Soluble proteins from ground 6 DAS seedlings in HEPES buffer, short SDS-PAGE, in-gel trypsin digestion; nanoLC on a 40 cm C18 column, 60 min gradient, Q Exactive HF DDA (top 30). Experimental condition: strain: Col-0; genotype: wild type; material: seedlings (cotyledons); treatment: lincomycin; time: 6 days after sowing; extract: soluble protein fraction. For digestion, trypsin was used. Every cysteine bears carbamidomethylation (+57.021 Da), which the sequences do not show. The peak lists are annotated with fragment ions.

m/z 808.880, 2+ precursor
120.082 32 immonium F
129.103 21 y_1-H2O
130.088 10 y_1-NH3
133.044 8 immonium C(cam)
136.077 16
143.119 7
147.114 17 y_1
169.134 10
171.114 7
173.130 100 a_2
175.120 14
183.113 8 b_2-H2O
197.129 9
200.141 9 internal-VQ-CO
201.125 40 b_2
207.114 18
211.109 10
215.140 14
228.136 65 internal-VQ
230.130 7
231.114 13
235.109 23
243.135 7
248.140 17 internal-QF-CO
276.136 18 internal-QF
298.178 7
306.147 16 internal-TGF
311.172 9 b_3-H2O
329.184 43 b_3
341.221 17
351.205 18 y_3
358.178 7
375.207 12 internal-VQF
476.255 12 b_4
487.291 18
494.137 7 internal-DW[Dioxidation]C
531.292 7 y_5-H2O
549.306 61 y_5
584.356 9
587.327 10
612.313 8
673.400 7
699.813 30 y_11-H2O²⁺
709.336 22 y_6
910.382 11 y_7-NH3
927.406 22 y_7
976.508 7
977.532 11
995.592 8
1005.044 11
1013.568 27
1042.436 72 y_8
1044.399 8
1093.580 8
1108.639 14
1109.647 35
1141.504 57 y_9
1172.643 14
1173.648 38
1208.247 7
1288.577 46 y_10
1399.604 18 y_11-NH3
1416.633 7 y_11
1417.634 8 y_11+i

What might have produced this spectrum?
TVQFVDW[Dioxidation]CPTGFK - 90%

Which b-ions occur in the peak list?
b2, b3 and b4.

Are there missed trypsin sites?
No missed sites.